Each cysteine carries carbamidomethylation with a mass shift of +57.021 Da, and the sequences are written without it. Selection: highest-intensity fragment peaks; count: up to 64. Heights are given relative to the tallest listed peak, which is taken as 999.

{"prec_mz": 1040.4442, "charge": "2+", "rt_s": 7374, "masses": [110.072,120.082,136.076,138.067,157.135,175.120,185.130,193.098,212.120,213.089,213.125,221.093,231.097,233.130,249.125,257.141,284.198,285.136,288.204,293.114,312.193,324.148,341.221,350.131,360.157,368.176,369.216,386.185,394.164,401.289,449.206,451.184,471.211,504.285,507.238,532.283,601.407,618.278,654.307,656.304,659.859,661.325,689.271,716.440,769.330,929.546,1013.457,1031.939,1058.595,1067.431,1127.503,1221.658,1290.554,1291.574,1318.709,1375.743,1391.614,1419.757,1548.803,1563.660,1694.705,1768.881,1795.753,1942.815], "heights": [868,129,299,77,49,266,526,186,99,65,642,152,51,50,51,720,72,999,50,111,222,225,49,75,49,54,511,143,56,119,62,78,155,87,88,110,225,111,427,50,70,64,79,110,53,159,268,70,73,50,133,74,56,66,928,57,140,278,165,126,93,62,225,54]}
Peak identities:
175.120 → y1
507.238 → y4
654.307 → y5
769.330 → y6
1013.457 → y8
1127.503 → y9
1290.554 → y10
1391.614 → y11
1563.660 → y13
1694.705 → y14
1795.753 → y15
1942.815 → y16
285.136 → b2
386.185 → b3
689.271 → b6
1067.431 → b9
368.176 → b3-H2O
257.141 → a2
1031.939 → p-NH3++
249.125 → int. FT
360.157 → int. PFD
110.072 → imm H
120.082 → imm F
136.076 → imm Y
Proposed peptide: HFTMGDTYNPFDFSMNR
Probability: 0.99
Mods: none
Calculated monoisotopic mass: 2078.8615 Da
Explained intensity: 46%
Bonds covered: 12 of 16
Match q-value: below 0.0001
Protein match: Small ribosomal subunit protein bS18m (CAALFM_C104370CA, Q59KY7)
Taxon: Candida albicans
Neutral mass: 2078.874 Da
Order not shown by the fragments: G5-D6, P10-F11, S14-N16

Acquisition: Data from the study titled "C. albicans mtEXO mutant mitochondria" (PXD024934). Sample origin: Candida albicans. Sample details: material: isolated mitochondria; extract: FASP trypsin digest. Protein cleavage by trypsin. The instrument in this experiment was LTQ Orbitrap Elite; ions were fragmented by HCD.